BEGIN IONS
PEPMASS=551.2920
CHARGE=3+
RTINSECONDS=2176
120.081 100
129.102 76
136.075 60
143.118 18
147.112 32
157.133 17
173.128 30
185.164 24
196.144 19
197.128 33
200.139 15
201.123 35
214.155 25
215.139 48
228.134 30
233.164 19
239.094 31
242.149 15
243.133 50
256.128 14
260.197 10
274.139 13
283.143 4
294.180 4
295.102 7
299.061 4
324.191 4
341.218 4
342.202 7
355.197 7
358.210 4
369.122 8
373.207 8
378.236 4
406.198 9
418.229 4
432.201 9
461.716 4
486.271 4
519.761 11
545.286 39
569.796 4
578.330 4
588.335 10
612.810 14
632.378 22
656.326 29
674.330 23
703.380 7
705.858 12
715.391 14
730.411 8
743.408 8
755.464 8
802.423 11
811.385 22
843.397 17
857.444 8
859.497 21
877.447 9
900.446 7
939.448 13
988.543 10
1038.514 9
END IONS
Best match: QLVSSVVQHELC(+57.02)PR, confident
Monoisotopic mass: 1650.8512 Da
Mass error: +1.8 ppm
Residues whose order the peaks leave open: Q1-L2, S5-V6, C12-R14
Annotated peaks:
214.155,a2
242.149,b2
256.128,int VSS-H2O
274.139,int VSS
324.191,b3-NH3
341.218,b3
373.207,int VSSV
406.198,y6 2+
432.201,y3
461.716,y7-NH3 2+
519.761,y8 2+
545.286,y4
612.810,y10 2+
656.326,y11 2+
674.330,y5
705.858,y12 2+
811.385,y6
939.448,y7
1038.514,y8

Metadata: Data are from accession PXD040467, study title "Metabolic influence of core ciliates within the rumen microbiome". The origin of the sample is Bos taurus. Recorded for this sample: material: rumen fluid; extract: SDS lysate, in-gel tryptic digest. The proteins had been digested by trypsin. Instrument = Q Exactive HF.